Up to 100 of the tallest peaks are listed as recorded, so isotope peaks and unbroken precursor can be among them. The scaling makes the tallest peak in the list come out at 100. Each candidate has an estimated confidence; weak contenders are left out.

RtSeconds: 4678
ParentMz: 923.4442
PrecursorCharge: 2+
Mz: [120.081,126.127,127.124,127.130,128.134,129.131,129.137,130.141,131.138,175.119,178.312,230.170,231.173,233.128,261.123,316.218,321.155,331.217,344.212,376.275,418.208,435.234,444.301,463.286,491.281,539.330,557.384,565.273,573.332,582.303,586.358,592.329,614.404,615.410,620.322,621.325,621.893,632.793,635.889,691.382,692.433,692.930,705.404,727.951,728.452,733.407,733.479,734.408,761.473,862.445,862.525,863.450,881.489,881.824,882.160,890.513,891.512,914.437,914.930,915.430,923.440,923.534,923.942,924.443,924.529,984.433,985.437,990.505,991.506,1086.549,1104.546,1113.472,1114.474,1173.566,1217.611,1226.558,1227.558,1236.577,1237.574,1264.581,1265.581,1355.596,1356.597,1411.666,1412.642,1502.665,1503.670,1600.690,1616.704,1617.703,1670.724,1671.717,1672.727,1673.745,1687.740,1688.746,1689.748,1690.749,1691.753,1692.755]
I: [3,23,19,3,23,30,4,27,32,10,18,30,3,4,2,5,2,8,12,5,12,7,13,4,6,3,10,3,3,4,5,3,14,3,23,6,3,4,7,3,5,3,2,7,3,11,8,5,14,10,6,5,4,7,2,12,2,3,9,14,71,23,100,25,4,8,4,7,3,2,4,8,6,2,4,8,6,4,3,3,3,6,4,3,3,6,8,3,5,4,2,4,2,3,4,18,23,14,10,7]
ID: [TMT6plex]-NFEIEQNC[Carbamidomethyl]FPYR (near certain, 99%)
Modified residues: a TMT 6/10/11-plex tag on the N-terminus and carbamidomethylation on C8
Calculated monoisotopic mass: 1844.8719 Da
Residues the ladder does not order: P10-Y11
Labelled peaks: 120.081 immonium F; 126.127 reporter; 127.124 reporter; 127.130 reporter; 128.134 reporter; 129.131 reporter; 129.137 reporter; 130.141 reporter; 131.138 reporter; 175.119 y1; 230.170 cleaved tag; 231.173 cleaved tag isotope; 316.218 a1; 321.155 y2-NH3; 344.212 b1; 418.208 y3-NH3; 435.234 y3; 463.286 a2; 491.281 b2; 565.273 y4-NH3; 582.303 y4; 592.329 a3; 620.322 b3; 621.325 b3 isotope; 733.407 b4; 734.408 b4 isotope; 862.445 b5; 863.450 b5 isotope; 914.437 parent-H2O++; 914.930 parent-NH3++; 915.430 parent-NH3++ isotope; 923.440 parent++; 923.942 parent++ isotope; 924.443 parent++ 2nd isotope; 984.433 y7; 985.437 y7 isotope; 990.505 b6; 991.506 b6 isotope; 1086.549 b7-H2O; 1104.546 b7; 1113.472 y8; 1114.474 y8 isotope; 1226.558 y9; 1227.558 y9 isotope; 1236.577 a8; 1237.574 a8 isotope; 1264.581 b8; 1265.581 b8 isotope; 1355.596 y10; 1356.597 y10 isotope; 1502.665 y11; 1503.670 y11 isotope

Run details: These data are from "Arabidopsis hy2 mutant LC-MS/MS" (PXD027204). Taxonomy: Arabidopsis thaliana. The sample: strain: Col-4; material: seedlings; genotype: wild type; medium: half-strength Murashige and Skoog, 1% sucrose, agar; fraction: 5. Cleaved with trypsin. The measurements used Orbitrap Fusion Lumos as the mass spectrometer and HCD for fragmentation.